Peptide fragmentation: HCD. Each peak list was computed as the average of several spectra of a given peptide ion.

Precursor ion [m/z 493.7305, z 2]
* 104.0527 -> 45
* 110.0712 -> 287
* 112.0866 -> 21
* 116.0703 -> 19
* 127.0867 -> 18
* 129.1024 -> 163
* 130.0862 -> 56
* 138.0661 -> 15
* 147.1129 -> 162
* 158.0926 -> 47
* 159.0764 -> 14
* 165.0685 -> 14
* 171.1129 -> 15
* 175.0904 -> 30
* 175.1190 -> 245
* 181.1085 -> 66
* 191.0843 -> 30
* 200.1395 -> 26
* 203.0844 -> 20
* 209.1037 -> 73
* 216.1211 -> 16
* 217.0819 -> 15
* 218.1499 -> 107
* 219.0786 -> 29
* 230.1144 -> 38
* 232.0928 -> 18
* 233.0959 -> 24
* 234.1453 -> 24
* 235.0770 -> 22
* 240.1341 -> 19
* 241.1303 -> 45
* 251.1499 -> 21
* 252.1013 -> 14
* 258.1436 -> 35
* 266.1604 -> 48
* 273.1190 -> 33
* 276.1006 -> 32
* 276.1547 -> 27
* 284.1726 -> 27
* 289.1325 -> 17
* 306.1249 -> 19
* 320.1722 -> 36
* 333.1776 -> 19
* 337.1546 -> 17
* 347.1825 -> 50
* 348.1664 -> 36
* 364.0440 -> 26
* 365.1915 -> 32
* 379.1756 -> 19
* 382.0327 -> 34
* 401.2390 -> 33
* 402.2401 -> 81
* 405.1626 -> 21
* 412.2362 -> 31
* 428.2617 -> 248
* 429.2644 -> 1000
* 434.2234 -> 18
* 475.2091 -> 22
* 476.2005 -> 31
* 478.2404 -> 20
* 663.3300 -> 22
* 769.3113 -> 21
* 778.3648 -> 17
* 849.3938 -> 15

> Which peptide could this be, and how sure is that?
HAN[Deamidated]GTATDAK
Probability: 99%
Other possibilities: none in contention

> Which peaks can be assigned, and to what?
ion	m/z
immonium H	110.07
y1-H2O	129.10
y1	147.11
y2	218.15
b2	209.10
a2	181.11
y1-NH3	130.09
internal GTA	230.11
y2-H2O	200.14
y7	663.33
b8	769.31
y3	333.18
y4	434.22
y8	778.36
y9	849.39

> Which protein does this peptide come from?
Leu/Ile/Val-binding protein (livJ, P0AD96), residues 358 to 367.

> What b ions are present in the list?
b2 and b8.

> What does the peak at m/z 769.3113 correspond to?
m/z 769.3113 represents b8, namely the first 8 residues (HANGTATD), charge 1+.

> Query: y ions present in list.
y1, y2, y3, y4, y7, y8 and y9.